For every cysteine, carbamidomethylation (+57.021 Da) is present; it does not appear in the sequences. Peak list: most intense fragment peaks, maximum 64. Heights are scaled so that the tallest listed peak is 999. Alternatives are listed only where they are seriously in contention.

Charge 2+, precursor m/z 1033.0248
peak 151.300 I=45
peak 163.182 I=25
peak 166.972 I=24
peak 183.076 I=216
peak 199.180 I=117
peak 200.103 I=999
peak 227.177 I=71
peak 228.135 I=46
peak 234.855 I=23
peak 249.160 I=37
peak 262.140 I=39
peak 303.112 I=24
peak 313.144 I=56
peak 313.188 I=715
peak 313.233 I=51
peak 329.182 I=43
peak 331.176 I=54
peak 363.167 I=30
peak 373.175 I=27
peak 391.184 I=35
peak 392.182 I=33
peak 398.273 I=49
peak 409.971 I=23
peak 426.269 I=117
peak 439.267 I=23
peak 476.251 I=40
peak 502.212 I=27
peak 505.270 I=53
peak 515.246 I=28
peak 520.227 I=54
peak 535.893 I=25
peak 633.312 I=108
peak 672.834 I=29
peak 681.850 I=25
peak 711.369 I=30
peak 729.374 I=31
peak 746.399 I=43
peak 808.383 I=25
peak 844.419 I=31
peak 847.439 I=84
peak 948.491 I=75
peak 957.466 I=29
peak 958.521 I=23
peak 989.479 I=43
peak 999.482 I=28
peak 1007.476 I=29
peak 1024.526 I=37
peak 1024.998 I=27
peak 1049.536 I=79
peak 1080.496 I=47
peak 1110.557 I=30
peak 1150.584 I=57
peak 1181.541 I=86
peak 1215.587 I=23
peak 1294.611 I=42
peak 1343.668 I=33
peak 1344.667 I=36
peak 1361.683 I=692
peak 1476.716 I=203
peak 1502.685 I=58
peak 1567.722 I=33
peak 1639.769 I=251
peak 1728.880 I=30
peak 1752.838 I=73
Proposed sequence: AQIIYDPNTTTTILEEDK (secure)
Modified residues: none
Formula: C90H145N21O34
Error: +4.2 ppm
Bond coverage: 14 of 17
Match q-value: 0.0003
Neutral mass: 2064.035 Da
Peptide ends: one end was not made by the enzyme
Fragment matches: b2 (200.103), b3 (313.188), y12 (1361.683), y14 (1639.769), b2-NH3 (183.076), y13 (1476.716), int(II-CO) (199.180), b4 (426.269), y5 (633.312), y7 (847.439), y9 (1049.536), y8 (948.491), y15 (1752.838), int(II) (227.177), y10 (1150.584), y4 (520.227), int(IIYD) (505.270), y6 (746.399), y2 (262.140), prec-NH3 2+ (1024.526), y12-NH3 (1344.667), y3 (391.184), y12-H2O (1343.668), int(IYD) (392.182), y6-NH3 (729.374), y12-NH3 2+ (672.834), int(PNTTT) (515.246), b9-NH3 (999.482), y3-H2O (373.175), y4-H2O (502.212)

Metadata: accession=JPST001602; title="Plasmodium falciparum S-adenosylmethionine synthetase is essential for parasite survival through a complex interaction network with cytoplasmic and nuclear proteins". The sample: organism: Plasmodium falciparum; strain: NF54; extract: streptavidin pull-down of biotinylated proteins; method: nanoLC-MS/MS Orbitrap Exploris 480 DDA positive mode. Cleaved with trypsin. Fragmentation technique: HCD.